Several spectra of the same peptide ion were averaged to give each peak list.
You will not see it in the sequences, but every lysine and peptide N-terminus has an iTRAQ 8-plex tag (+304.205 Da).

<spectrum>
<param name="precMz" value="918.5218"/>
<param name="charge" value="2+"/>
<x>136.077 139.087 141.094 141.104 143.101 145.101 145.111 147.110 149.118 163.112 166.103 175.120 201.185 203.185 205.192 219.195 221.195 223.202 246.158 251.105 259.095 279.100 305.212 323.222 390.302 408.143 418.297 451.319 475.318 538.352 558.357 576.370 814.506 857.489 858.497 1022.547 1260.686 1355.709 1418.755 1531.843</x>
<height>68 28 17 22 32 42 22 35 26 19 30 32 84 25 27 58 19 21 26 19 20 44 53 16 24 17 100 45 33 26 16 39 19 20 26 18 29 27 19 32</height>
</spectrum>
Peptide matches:
- IGTPFSDLYSK: very strong
Modifications: only the fixed ones
Elemental formula: C71[13C]14H134N18[15N]2O24
Theoretical neutral mass: 1835.0290 Da
Protein: Uncharacterized protein YfeY (yfeY, P76537)
Location: 122-132
Assignments:
418.297	b1
136.077	Imm-Y
305.212	whole tag
451.319	y1
576.370	b3
475.318	b2
1260.686	y8
538.352	y2
390.302	a1
1418.755	y10
814.506	y4
1022.547	b7
558.357	b3-18

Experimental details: The sample derives from Escherichia coli. Fragmented by HCD.